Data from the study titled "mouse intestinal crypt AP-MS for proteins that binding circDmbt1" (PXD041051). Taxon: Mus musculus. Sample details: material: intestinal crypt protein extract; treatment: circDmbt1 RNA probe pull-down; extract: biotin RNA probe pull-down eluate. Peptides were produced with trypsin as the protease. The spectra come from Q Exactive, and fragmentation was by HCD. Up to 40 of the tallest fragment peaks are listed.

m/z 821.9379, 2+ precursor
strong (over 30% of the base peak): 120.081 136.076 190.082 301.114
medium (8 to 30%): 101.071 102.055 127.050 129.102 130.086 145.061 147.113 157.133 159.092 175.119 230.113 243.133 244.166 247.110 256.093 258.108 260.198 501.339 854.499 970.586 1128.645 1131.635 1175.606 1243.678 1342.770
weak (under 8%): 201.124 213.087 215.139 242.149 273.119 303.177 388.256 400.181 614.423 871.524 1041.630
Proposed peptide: (+57.02)-DQVDSAVQELLQLK, toss-up, 60% / D(+57.02)QVDSAVQELLQLK, long shot, 10% / another sequence or form, long shot, 30%
These differ only in where the modification sits.
Observed mass: 1641.861 Da
Fragment annotation, assuming the first: 101.071 -> imm(Q), 102.055 -> imm(E), 129.102 -> y1-H2O, 130.086 -> y1-NH3, 145.061 -> a1, 147.113 -> y1, 215.139 -> internal EL-CO, 230.113 -> internal QE-CO, 242.149 -> internal LQ, 243.133 -> internal EL, 258.108 -> internal QE, 260.198 -> y2, 273.119 -> a2, 301.114 -> b2, 388.256 -> y3, 400.181 -> b3, 501.339 -> y4, 614.423 -> y5, 854.499 -> y7-NH3, 871.524 -> y7, 970.586 -> y8, 1041.630 -> y9, 1128.645 -> y10, 1243.678 -> y11, 1342.770 -> y12